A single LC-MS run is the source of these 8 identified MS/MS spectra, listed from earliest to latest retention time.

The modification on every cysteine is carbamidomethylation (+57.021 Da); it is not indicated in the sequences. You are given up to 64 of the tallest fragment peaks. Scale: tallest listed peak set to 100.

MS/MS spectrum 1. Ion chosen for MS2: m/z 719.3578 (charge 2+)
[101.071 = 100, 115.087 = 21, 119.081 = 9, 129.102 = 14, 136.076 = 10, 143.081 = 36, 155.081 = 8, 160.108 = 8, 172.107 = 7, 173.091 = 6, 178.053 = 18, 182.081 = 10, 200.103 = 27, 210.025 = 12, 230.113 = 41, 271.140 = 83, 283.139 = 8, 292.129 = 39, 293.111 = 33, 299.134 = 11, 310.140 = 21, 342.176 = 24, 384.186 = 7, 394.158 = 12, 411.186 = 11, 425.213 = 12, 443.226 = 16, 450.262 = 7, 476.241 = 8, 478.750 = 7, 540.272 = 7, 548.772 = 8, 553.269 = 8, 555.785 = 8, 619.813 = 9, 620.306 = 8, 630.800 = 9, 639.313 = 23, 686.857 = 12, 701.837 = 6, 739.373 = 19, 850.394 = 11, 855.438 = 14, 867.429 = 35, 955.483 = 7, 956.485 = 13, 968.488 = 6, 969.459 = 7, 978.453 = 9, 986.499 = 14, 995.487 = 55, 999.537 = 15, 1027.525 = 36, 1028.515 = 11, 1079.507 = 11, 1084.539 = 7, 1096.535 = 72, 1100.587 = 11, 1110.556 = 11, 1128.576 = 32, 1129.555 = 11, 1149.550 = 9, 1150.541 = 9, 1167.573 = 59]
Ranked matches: {"AAQATQQRTATQY": 0.99}
Formula: C59H96N20O22; Monoisotopic mass: 1436.7008 Da; Cleavages seen: 11 of 12; Measured neutral mass: 1436.701 Da
Annotation:
- imm. Q, 101.071
- b3, 271.140
- y9, 1096.535
- y10, 1167.573
- y8, 995.487
- internal TQ, 230.113
- y2-18, 292.129
- b2, 143.081
- b10, 1027.525
- y7, 867.429
- y2-17, 293.111
- b11, 1128.576
- internal AQ, 200.103
- b4, 342.176
- y11-18(2+), 639.313
- a2, 115.087
- y2, 310.140
- y6, 739.373
- b5, 443.226
- a10, 999.537
- b8, 855.438
- b9, 956.485
- b5-18, 425.213
- y3-17, 394.158
- y3, 411.186
- y9-17, 1079.507
- b11-18, 1110.556
- y1, 182.081
- imm. Y, 136.076
- y8-17, 978.453
- y10-17, 1150.541
- b12-18(2+), 619.813
- b11-18(2+), 555.785
- y9(2+), 548.772
- b6-18, 553.269
- b12-17(2+), 620.306
- internal AT-18, 155.081
- internal AQ-28, 172.107
- b9(2+), 478.750
- internal AT, 173.091

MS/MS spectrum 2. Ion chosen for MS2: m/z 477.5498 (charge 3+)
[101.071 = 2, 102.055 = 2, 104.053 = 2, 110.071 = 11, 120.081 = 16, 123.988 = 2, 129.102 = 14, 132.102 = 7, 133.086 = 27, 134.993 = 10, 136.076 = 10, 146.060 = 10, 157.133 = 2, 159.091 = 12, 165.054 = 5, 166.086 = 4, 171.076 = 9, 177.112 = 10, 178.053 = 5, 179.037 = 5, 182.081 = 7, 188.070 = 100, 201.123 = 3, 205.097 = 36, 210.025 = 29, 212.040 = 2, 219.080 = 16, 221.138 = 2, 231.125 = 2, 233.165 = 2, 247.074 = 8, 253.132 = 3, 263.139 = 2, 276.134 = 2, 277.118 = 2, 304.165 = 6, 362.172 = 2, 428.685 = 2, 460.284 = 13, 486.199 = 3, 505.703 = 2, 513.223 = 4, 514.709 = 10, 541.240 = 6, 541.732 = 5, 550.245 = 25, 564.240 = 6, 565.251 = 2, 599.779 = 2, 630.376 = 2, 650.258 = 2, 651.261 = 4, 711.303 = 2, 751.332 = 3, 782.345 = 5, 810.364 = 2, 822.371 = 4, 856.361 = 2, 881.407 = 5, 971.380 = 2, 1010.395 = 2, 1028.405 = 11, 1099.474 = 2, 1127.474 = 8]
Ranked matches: {"DMAKHGTDDGVVW": 0.99}
Formula: C61H91N17O21S; Monoisotopic mass: 1429.6296 Da; Cleavages seen: 6 of 12; Measured neutral mass: 1429.628 Da
Annotation:
- y1, 205.097
- a2, 219.080
- imm. W, 159.091
- imm. H, 110.071
- b10, 1028.405
- b10(2+), 514.709
- b11, 1127.474
- b2, 247.074
- y2, 304.165
- b11(2+), 564.240
- b9(2+), 486.199
- b5-18, 565.251
- b10-18(2+), 505.703
- imm. M, 104.053
- b9, 971.380
- b8(2+), 428.685
- b8, 856.361
- b10-18, 1010.395

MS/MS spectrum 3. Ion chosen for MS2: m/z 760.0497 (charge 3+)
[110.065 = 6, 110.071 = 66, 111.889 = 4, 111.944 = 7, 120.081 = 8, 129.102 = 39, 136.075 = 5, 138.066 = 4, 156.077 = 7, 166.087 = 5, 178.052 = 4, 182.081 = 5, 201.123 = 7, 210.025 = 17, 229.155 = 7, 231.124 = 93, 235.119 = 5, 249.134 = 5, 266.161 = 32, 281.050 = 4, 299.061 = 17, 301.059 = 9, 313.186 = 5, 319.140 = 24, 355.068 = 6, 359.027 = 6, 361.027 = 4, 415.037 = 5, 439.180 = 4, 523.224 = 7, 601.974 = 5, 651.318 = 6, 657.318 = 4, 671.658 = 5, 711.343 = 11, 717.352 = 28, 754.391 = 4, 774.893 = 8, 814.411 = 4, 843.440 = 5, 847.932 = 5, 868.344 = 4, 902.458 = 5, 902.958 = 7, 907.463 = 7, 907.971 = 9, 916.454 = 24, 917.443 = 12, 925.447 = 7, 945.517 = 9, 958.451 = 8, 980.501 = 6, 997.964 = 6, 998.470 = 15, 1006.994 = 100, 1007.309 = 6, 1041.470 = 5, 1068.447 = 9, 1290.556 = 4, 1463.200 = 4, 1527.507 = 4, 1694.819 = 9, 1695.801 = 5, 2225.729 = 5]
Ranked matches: {"KHPNIVRLHDSISEEGFHY": 0.90}
Formula: C102H152N30O30; Monoisotopic mass: 2277.1291 Da; Cleavages seen: 8 of 18; Measured neutral mass: 2277.127 Da
Annotation:
- y17(2+), 1006.994
- imm. H, 110.071
- b2, 266.161
- y18(3+), 717.352
- y2, 319.140
- y17-17(2+), 998.470
- y9, 1068.447
- imm. F, 120.081
- y16(2+), 958.451
- y4, 523.224
- b17(2+), 980.501
- b2-17, 249.134
- y17(3+), 671.658
- y1, 182.081
- imm. Y, 136.075
- y7, 868.344

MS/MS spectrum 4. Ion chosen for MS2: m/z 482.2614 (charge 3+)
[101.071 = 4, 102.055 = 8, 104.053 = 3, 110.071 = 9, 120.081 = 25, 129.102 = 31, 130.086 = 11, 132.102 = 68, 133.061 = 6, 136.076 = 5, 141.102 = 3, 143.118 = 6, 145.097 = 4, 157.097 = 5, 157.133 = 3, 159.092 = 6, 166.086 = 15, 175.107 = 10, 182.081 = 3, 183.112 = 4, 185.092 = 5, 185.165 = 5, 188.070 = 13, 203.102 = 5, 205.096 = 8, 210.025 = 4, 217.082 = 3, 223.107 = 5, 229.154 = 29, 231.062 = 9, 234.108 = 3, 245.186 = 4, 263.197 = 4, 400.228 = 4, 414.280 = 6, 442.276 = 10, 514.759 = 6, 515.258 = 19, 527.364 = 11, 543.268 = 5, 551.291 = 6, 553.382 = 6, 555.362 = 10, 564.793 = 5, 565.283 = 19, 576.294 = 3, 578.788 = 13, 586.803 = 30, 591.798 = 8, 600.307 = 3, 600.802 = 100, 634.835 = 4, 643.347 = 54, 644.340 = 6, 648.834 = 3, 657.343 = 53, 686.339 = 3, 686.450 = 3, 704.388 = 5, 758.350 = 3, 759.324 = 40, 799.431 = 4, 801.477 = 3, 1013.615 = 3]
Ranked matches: {"RATADEDLRTAIL": 0.99}
Formula: C60H105N19O22; Monoisotopic mass: 1443.7682 Da; Cleavages seen: 8 of 12; Measured neutral mass: 1443.762 Da
Annotation:
- b11(2+), 600.802
- y1, 132.102
- b12(2+), 657.343
- b7, 759.324
- b5, 515.258
- b10(2+), 565.283
- y5-18, 555.362
- internal LRTA, 442.276
- b11-18(2+), 591.798
- imm. E, 102.055
- b9(2+), 514.759
- b4, 400.228
- y2, 245.186
- b12-17(2+), 648.834
- y6, 686.450
- y7, 801.477

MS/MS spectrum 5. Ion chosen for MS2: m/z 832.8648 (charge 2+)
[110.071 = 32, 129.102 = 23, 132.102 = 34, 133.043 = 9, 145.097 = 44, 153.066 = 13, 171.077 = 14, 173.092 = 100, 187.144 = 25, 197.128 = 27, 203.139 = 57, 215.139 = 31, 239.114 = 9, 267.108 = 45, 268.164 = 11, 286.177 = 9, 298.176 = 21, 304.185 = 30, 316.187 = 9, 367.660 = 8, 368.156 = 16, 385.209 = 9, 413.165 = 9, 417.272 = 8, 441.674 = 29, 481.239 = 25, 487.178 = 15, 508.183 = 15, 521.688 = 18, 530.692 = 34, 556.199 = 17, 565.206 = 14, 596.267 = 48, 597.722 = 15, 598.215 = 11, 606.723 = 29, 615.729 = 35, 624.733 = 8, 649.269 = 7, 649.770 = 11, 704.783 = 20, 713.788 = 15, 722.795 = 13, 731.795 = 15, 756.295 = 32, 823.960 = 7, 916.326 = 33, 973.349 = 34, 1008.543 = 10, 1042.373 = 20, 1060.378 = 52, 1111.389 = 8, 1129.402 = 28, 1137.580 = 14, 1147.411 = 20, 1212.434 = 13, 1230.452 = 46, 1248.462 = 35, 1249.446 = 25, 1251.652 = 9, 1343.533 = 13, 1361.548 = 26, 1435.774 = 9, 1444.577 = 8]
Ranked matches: {"HETLDCCGSSTLTAL": 0.99}
Formula: C66H109N19O27S2; Monoisotopic mass: 1663.7182 Da; Cleavages seen: 13 of 14; Measured neutral mass: 1663.715 Da
Annotation:
- internal TA, 173.092
- y2, 203.139
- b9, 1060.378
- b5, 596.267
- b11-18, 1230.452
- b2, 267.108
- internal TA-28, 145.097
- b11-18(2+), 615.729
- b11, 1248.462
- b8, 973.349
- y1, 132.102
- b9(2+), 530.692
- b7, 916.326
- b6, 756.295
- imm. H, 110.071
- internal TL, 215.139
- y3, 304.185
- b10-18, 1129.402
- internal TL-18, 197.128
- b12, 1361.548
- b4, 481.239
- internal TL-28, 187.144
- internal TLT-18, 298.176
- b10, 1147.411
- b9-18, 1042.373
- b9-18(2+), 521.688
- b3, 368.156
- b13(2+), 731.795
- b8(2+), 487.178
- b10-18(2+), 565.206
- b12-18, 1343.533
- b13-18(2+), 722.795
- a2, 239.114
- imm. C(cam), 133.043
- y3-18, 286.177
- internal TLT, 316.187
- y4, 417.272
- b13-18, 1444.577
- b11(2+), 624.733

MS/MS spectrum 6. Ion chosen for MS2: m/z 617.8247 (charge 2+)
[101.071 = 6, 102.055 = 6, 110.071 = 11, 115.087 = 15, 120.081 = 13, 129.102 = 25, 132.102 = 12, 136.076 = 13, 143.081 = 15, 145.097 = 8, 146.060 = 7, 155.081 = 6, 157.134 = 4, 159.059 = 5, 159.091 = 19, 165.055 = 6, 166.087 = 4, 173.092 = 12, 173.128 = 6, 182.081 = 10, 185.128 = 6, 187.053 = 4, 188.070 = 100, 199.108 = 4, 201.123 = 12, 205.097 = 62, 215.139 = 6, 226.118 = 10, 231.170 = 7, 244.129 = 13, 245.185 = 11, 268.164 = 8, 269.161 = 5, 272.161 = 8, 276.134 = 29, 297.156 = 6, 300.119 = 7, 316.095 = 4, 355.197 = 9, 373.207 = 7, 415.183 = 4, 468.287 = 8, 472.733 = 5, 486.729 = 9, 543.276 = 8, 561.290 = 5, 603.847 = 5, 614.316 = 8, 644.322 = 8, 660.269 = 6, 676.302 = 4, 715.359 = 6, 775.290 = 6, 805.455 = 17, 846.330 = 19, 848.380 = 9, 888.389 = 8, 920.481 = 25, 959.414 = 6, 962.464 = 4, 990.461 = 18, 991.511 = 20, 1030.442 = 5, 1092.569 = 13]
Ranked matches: {"AATADFREQIL": 0.99}
Formula: C54H87N15O18; Monoisotopic mass: 1233.6354 Da; Cleavages seen: 6 of 10; Measured neutral mass: 1233.635 Da
Annotation:
- y7, 920.481
- y8, 991.511
- b9, 990.461
- y6, 805.455
- a2, 115.087
- b2, 143.081
- y9, 1092.569
- b3, 244.129
- imm. F, 120.081
- y1, 132.102
- y2, 245.185
- b3-18, 226.118
- b9-18(2+), 486.729
- b10-18(2+), 543.276
- imm. E, 102.055
- b4-18, 297.156
- imm. Q, 101.071
- a9, 962.464

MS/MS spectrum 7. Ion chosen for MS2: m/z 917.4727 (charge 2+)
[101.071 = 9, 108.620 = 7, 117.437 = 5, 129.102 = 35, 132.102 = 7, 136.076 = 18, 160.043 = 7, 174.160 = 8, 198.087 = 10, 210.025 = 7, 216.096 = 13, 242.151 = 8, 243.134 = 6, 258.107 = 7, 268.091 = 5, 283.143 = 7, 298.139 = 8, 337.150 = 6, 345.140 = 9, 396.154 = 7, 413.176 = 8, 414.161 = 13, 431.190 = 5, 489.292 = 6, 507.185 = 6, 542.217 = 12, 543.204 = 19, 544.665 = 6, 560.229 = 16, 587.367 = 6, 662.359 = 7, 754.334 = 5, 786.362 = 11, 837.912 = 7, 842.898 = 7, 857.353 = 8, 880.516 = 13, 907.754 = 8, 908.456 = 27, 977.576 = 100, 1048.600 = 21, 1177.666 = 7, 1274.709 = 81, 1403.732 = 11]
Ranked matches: {"QSSQEPEAPPPRDVALL": 0.99}
Formula: C79H128N22O28; Monoisotopic mass: 1832.9268 Da; Cleavages seen: 8 of 16; Measured neutral mass: 1832.931 Da
Annotation:
- y9, 977.576
- y12, 1274.709
- precursor-18(2+), 908.456
- y10, 1048.600
- b5-17, 543.204
- b5, 560.229
- b4-17, 414.161
- b2, 216.096
- y8, 880.516
- b5-18, 542.217
- b15-18(2+), 786.362
- y13, 1403.732
- b2-18, 198.087
- internal SQE, 345.140
- a1, 101.071
- b4-18, 413.176
- internal PEA, 298.139
- b8, 857.353
- internal QE, 258.107
- y11, 1177.666
- internal PPPRDV, 662.359
- y1, 132.102
- y9(2+), 489.292
- b4, 431.190

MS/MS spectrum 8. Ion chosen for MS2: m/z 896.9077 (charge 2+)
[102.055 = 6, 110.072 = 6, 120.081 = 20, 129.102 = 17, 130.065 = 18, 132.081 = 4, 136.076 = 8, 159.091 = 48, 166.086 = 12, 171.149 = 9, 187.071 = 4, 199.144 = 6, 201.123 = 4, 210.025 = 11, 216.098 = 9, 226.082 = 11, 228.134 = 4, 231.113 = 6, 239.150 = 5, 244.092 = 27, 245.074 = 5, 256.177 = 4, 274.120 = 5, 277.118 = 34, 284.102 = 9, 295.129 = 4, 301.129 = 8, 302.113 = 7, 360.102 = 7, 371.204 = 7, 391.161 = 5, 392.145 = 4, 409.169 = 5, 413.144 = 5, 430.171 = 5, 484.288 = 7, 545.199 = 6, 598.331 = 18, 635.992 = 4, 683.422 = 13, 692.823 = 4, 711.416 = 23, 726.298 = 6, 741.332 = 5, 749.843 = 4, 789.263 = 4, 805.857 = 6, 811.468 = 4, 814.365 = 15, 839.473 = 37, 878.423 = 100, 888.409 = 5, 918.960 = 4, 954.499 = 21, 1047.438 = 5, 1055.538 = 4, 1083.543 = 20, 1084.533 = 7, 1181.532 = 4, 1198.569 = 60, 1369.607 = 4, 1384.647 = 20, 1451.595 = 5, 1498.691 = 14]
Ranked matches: {"VRDINLQDEDWNEF": 0.99}
Formula: C78H113N21O28; Monoisotopic mass: 1791.8064 Da; Cleavages seen: 12 of 13; Measured neutral mass: 1791.801 Da
Annotation:
- b10, 1198.569
- imm. W, 159.091
- b7, 839.473
- y2-18, 277.118
- internal QD, 244.092
- b6, 711.416
- b8, 954.499
- b11, 1384.647
- b9, 1083.543
- imm. F, 120.081
- b5, 598.331
- b13(2+), 814.365
- b12, 1498.691
- a6, 683.422
- y1, 166.086
- internal QD-28, 216.098
- internal WN, 301.129
- b4, 484.288
- internal DW, 302.113
- b3, 371.204
- internal DED, 360.102
- b13-17(2+), 805.857
- internal EDWN, 545.199
- imm. E, 102.055
- internal DW-28, 274.120
- internal WNE, 430.171
- y3, 409.169
- internal DE, 245.074
- b2-17, 239.150
- y3-18, 391.161
- b12-17(2+), 741.332
- b12(2+), 749.843
- b2, 256.177
- y3-17, 392.145
- b11(2+), 692.823
- b10-17, 1181.532
- internal IN, 228.134
- y2, 295.129

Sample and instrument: Species of origin: Homo sapiens. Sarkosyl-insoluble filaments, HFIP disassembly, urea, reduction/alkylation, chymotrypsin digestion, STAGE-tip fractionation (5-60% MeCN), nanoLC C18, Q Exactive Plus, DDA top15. The sample: material: prefrontal cortex, sarkosyl-insoluble filament extract; clinical group: FTLD-TDP type C; extract: sarkosyl-insoluble, chymotrypsin digest; fraction: 1. The proteins were cleaved with chymotrypsin. Fragmentation by HCD; spectra measured on Q Exactive Plus.